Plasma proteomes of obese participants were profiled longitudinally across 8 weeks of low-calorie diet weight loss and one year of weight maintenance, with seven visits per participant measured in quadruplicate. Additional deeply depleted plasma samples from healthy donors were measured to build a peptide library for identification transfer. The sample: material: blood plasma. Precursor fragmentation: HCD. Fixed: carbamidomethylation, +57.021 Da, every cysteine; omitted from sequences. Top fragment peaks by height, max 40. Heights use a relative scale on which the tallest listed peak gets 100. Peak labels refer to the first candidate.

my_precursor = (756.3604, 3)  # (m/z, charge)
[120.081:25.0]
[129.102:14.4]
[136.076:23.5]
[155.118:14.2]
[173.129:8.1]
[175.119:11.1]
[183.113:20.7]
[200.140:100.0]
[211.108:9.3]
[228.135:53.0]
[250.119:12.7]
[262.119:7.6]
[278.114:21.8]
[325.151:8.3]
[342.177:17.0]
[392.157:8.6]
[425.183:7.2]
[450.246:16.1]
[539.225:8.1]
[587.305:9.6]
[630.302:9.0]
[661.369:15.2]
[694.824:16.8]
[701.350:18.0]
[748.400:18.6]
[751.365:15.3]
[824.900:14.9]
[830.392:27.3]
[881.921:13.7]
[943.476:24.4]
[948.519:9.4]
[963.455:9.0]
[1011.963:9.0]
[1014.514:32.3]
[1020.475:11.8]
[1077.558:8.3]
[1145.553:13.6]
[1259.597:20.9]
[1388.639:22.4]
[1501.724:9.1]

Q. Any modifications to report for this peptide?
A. Modifications to report: none.

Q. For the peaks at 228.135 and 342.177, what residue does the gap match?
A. Taking the difference yields 114.042, in agreement with asparagine (N), residue mass 114.043.

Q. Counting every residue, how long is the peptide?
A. Length: 19 residues.

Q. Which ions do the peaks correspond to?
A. 175.119 y1 | 450.246 y4 | 587.305 y5 | 701.350 y6 | 830.392 y7 | 943.476 y8 | 1014.514 y9 | 1145.553 y10 | 1259.597 y11 | 630.302 y11(2+) | 1388.639 y12 | 694.824 y12(2+) | 1501.724 y13 | 751.365 y13(2+) | 824.900 y14(2+) | 881.921 y15(2+) | 963.455 y16(2+) | 1020.475 y17(2+) | 228.135 b2 | 342.177 b3 | 1011.963 y17-NH3(2+) | 211.108 b2-NH3 | 325.151 b3-NH3 | 200.140 a2 | 250.119 int(NY-CO) | 262.119 int(NF) | 278.114 int(NY) | 392.157 int(NYN) | 425.183 int(YNF) | 539.225 int(NYNF) | 120.081 imm F | 136.076 imm Y

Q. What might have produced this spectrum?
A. NLNYNFLENMALENHGFAR
Reliability: 0.99
Another precursor seems to contribute: LQELHLSSNGLESLSPEFLR, 3+, precursor 757.07. Ions: 661.369 y5 | 748.400 y6 | 948.519 y8 | 1077.558 y9